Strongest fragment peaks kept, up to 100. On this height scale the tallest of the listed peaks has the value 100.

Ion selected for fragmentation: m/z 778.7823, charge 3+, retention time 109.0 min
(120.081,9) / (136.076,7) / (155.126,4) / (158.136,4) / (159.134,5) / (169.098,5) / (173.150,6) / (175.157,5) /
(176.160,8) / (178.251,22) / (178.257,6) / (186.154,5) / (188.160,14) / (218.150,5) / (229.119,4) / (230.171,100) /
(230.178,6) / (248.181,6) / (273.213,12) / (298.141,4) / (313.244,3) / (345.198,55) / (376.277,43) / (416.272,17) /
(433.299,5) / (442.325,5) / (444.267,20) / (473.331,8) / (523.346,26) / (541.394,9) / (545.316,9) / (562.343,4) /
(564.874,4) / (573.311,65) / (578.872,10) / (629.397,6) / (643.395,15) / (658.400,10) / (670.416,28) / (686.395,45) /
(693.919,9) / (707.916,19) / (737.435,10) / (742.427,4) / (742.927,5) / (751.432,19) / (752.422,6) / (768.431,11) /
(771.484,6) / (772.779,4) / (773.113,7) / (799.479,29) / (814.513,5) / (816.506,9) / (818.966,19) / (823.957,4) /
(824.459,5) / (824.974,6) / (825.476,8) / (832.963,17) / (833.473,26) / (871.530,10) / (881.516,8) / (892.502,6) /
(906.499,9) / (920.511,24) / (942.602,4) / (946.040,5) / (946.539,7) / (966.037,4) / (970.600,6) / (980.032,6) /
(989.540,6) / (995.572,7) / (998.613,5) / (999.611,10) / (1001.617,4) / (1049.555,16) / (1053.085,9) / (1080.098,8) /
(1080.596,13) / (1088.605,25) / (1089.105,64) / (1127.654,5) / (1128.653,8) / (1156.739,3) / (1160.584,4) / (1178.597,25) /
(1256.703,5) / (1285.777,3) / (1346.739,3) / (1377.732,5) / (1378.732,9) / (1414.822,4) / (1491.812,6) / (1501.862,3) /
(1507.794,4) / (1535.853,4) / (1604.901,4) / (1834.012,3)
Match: [TMT6plex]-DVELLK[TMT6plex]EESYFFK[TMT6plex] (high, 99%)
Mods: a TMT 6/10/11-plex tag on the N-terminus, a TMT 6/10/11-plex tag on K6 and a TMT 6/10/11-plex tag on K13 | Theoretical neutral mass: 2333.3127 Da | Mass error: +5.3 ppm | Share of listed intensity explained: 63% | Cleavages seen: 12 of 12 | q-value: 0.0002 | Source protein: Methionine--tRNA ligase (metG, B8FY31) | Position in protein: 150-162 | Observed mass: 2333.325 Da | Residues whose order the peaks leave open: none
Peak annotations: cleaved tag 230.171, b3 573.311, b1 345.198, b4 686.395, y1 376.277, b5 799.479, y3 670.416, y2 523.346, y4 833.473, y7 1178.597, y5 920.511, b2 444.267, b8^2 707.916, b9^2 751.432, b10^2 832.963, a2 416.272, y6 1049.555, b7^2 643.395, y8^2 768.431, b6^2 578.872, a4 658.400, a3 545.316, imm(F) 120.081, b11^2 906.499, y10^2 881.516, y9^2 13C 825.476, y12^2 995.572, imm(Y) 136.076, precursor-H2O^3 13C 773.113, y11^2 13C 946.539, b12^2 980.032, a5 771.484, y9^2 824.974, b10-NH3^2 824.459, y11^2 946.040, b9-H2O^2 13C 742.927, y7-H2O 1160.584, b10-H2O^2 823.957, int. VE 229.119, b9-H2O^2 742.427, y8 1535.853, precursor-H2O^3 772.779, b8 1414.822, b7 1285.777, b6 1156.739, b9 1501.862

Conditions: Organism: Desulfitobacterium hafniense DCB-2. Sample details: strain: DCB-2; material: cells; extract: OFF-Gel peptide fraction; fraction: 02. Digested with trypsin. These are HCD spectra acquired on Orbitrap Fusion Lumos.